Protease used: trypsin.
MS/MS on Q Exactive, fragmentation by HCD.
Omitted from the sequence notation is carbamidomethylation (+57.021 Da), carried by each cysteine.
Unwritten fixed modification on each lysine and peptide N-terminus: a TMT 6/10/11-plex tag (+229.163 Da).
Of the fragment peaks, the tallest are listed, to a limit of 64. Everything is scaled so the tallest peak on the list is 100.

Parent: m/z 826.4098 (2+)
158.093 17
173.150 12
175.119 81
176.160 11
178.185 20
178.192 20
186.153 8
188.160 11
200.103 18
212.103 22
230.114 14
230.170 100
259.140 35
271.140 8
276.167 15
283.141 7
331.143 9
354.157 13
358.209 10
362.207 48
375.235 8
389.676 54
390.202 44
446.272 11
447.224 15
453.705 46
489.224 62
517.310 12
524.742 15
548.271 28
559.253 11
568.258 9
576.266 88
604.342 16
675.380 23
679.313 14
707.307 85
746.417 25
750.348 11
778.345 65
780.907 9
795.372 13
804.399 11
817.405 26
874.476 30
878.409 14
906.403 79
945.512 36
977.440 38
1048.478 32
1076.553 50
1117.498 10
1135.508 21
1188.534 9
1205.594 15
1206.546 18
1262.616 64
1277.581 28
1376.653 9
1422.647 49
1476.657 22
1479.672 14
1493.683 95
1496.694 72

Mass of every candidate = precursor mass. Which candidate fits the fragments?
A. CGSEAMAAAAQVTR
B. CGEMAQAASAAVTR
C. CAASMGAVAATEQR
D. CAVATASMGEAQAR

It's B: CGEMAQAASAAVTR. Matching b and y ions: 9 for A, 25 for B, 5 for C and 3 for D.

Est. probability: 0.99
Peak annotations:
tag ion: 230.170
b3: 576.266
b4: 707.307
y1: 175.119
b6: 906.403
b5: 778.345
y13: 1262.616
y11: 1076.553
a1: 362.207
b1: 390.202
b7: 977.440
y10: 945.512
y2-NH3: 259.140
b8: 1048.478
y9: 874.476
a3: 548.271
b11: 1277.581
precursor-H2O(2+): 817.405
y8: 746.417
y7: 675.380
internal-AAS-H2O: 212.103
b9: 1135.508
b10: 1206.546
internal-AQ: 200.103
y1-NH3: 158.093
y6: 604.342
y2: 276.167
b2: 447.224
y12: 1205.594
internal-AAS: 230.114
a4: 679.313
a6: 878.409
y5: 517.310
a5: 750.348
y4: 446.272
y3-NH3: 358.209
b9-H2O: 1117.498
b10-H2O: 1188.534
b12: 1376.653
internal-MAQ: 331.143
y3: 375.235
internal-AQA: 271.140